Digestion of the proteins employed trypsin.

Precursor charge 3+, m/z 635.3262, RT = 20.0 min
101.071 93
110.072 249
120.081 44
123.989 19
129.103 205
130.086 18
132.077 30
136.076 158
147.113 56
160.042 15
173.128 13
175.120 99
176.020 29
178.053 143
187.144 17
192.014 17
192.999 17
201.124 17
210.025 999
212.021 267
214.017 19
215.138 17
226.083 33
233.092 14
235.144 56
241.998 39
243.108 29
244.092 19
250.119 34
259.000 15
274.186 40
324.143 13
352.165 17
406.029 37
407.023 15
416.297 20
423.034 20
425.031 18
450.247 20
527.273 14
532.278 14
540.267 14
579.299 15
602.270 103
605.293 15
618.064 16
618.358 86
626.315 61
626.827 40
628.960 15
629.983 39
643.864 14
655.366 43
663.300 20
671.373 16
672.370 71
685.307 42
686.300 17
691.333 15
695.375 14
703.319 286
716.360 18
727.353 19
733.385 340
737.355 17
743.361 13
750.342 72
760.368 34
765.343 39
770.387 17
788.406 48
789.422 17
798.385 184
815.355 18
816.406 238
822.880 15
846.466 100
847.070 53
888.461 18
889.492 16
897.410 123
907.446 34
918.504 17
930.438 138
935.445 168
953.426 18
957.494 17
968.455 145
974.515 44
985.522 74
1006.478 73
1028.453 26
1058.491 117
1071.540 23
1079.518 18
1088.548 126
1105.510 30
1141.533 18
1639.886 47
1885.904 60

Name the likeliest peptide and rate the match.
- RMQADTINQIDSDRIK (99%)

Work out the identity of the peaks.
733.385 y(6)+
703.319 b(6)+
816.406 b(7)+
129.103 y(1)-H2O+
798.385 b(7)-H2O+
930.438 b(8)+
1088.548 y(9)+
1058.491 b(9)+
602.270 b(5)+
846.466 y(7)+
101.071 immonium Q
618.358 y(5)+
147.113 y(1)+
788.406 a(7)+
974.515 y(8)+
685.307 b(6)-H2O+
1071.540 y(9)-NH3+
416.297 y(3)+
130.086 y(1)-NH3+
716.360 y(6)-NH3+
957.494 y(8)-NH3+
686.300 b(6)-NH3+
352.165 b(6)++
822.880 b(14)++